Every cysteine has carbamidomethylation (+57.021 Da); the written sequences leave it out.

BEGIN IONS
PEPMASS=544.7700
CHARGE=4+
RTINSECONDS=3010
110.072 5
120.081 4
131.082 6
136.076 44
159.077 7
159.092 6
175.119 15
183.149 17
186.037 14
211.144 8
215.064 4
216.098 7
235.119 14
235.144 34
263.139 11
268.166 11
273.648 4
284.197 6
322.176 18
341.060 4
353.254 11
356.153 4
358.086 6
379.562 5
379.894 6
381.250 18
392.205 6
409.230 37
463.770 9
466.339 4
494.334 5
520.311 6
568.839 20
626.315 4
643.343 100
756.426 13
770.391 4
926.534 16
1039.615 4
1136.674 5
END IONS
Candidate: (ac)-YSASQWDCPLGLIPHPHR (prob. 0.90)
Mods: acetylation on the N-terminus; Theoretical neutral mass: 2175.0320 Da; Mass error: +8.7 ppm; Share of listed intensity explained: 81%; Cleavages seen: 8 of 17; Protein: DNA damage-binding protein 2 (DDB2, Q92466); Protein positions: 315-332; Observed mass: 2175.051 Da; Residues whose order the peaks leave open: Y1-C8, G11-L12, P16-H17
Matched peaks: 110.07 = immonium H | 131.08 = internal SA-CO | 136.08 = immonium Y | 159.08 = internal SA | 159.09 = immonium W | 175.12 = y1 | 183.15 = internal PL-CO | 211.14 = internal PL | 216.10 = internal SQ | 235.12 = internal PH | 268.17 = internal PLG | 273.65 = y4²⁺ | 284.20 = internal LGL | 322.18 = y5²⁺ | 379.56 = y10³⁺ | 379.89 = y10³⁺ M+1 | 381.25 = internal PLGL | 392.21 = y3-NH3 | 409.23 = y3 | 463.77 = y8²⁺ | 494.33 = internal PLGLI | 520.31 = y9²⁺ | 568.84 = y10²⁺ | 626.32 = y5-NH3 | 643.34 = y5 | 756.43 = y6 | 926.53 = y8 | 1039.62 = y9 | 1136.67 = y10

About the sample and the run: The sample comes from Homo sapiens. Fragmentation technique: HCD.